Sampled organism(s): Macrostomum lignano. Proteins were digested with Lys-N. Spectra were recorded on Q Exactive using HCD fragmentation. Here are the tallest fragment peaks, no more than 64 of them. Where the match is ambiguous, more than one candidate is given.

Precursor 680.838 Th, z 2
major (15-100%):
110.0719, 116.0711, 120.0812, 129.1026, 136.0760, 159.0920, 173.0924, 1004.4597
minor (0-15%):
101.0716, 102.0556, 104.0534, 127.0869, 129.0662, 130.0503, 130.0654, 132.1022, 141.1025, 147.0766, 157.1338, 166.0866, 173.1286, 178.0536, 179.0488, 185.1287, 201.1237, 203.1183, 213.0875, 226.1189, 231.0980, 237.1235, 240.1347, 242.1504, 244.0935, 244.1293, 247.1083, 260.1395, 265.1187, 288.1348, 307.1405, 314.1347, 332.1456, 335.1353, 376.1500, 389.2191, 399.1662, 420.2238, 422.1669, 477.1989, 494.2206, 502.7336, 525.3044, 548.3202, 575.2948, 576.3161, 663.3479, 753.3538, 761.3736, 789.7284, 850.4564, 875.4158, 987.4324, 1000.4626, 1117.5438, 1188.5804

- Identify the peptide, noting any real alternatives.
  KGFQNWNELAGP (confidence 99%)

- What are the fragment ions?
  116.07 (y1) | 173.09 (y2) | 244.13 (y3) | 575.29 (b5) | 761.37 (b6) | 875.42 (b7) | 1004.46 (b8) | 502.73 (b8^2+) | 1117.54 (b9) | 1188.58 (b10) | 226.12 (y3-18) | 987.43 (b8-17) | 494.22 (b8-17^2+) | 129.07 (int(AG)) | 157.13 (int(LA-28)) | 185.13 (int(LA)) | 242.15 (int(LAG)) | 244.09 (int(NE)) | 101.07 (immonium Q) | 102.06 (immonium E) | 120.08 (immonium F) | 159.09 (immonium W)

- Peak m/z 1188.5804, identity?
  For m/z 1188.5804, the assignment is b10: the first 10 residues (KGFQNWNELA), charge 1+.

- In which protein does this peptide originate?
  Glutathione transferase (BOX15_Mlig024113g1, A0A267ELD5), residues 188 to 199; the same sequence is also encoded elsewhere (other genes: 8).